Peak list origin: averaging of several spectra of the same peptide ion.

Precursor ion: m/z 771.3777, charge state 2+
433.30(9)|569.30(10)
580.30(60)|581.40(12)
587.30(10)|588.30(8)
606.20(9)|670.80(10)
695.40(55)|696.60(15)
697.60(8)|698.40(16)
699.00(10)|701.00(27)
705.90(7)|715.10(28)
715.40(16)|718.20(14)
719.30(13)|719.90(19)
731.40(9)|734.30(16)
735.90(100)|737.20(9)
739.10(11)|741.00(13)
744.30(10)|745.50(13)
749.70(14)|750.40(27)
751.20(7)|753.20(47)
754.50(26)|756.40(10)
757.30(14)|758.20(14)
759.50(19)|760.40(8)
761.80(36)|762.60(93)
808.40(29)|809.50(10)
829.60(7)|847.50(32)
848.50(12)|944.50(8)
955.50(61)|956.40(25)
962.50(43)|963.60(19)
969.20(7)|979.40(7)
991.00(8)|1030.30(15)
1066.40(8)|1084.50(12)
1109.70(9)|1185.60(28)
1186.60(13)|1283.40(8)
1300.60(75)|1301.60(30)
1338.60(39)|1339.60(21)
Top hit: IKDTEFIDFNDGK
Chance of being right: 99%
PTMs: none | Matched intensity: 59% | Organism: Schizosaccharomyces pombe
Annotation:
y4: 433.30
b5-H2O: 569.30
y5: 580.30
y5 M+1: 581.40
b5: 587.30
y6: 695.40
y6 M+1: 696.60
b12^2: 698.40
y12-H2O^2: 705.90
y12^2: 715.10
b6: 734.30
p-H2O^2: 762.60
y7: 808.40
y7 M+1: 809.50
b7-H2O: 829.60
b7: 847.50
b7 M+1: 848.50
b8-H2O: 944.50
y8: 955.50
y8 M+1: 956.40
b8: 962.50
b8 M+1: 963.60
y9-H2O: 1066.40
y9: 1084.50
b9: 1109.70
y10: 1185.60
y10 M+1: 1186.60
y11: 1300.60
y11 M+1: 1301.60
b11: 1338.60
b11 M+1: 1339.60

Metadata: Sample from Schizosaccharomyces pombe. Fragmentation | CID. Low-resolution MS/MS; allow 0.5 m/z on fragment masses.